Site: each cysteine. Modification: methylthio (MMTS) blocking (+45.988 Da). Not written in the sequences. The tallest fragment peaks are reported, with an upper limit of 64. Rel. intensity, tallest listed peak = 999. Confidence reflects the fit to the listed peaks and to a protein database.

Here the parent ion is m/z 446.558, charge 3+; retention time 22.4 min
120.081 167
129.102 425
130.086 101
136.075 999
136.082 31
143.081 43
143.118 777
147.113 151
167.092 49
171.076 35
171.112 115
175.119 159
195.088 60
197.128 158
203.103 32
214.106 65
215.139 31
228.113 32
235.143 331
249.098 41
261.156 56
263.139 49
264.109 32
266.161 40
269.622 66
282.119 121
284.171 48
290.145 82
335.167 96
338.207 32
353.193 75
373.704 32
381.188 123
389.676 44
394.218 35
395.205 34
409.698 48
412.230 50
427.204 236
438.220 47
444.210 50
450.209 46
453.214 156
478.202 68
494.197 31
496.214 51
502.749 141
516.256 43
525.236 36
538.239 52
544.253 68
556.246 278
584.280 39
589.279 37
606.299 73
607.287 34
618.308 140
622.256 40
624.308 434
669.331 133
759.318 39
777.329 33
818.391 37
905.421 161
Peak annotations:
y1 +K: 147.113
y2 +H: 284.171
y3 +Q: 412.230
y5 +PD: 624.308
y6++ +H: 381.188
y7 +G: 818.391
y7++: 409.698
y8 +S: 905.421
y8++: 453.214
y9++ +V: 502.749
y10++ +Y: 584.280
b2 +GL: 171.112
y1-H2O: 129.102
y1-NH3: 130.086
y2-H2O: 266.161
y3-H2O: 394.218
y3-NH3: 395.205
y5-H2O: 606.299
y5-NH3: 607.287
y8-H2O++: 444.210
a2: 143.118
p++: 669.331
internal GH-CO: 167.092
internal GH: 195.088
internal YV-CO: 235.143
internal YV: 263.139
internal SGH-H2O: 264.109
internal SGH: 282.119
internal HPDQ: 478.202
imm(Y): 136.075
Possible peptides:
  GLYVSGHPDQHK, 99%
Chemical formula: C59H88N18O18; Theoretical neutral mass: 1336.6524 Da; Explained intensity: 67%; Bonds covered: 9 of 11; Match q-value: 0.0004; Peptide ends: one end was not made by the enzyme

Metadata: Source species: Marchantia polymorpha. The digestion used trypsin. Acquisition details: instrument Orbitrap Exploris 480, fragmentation HCD.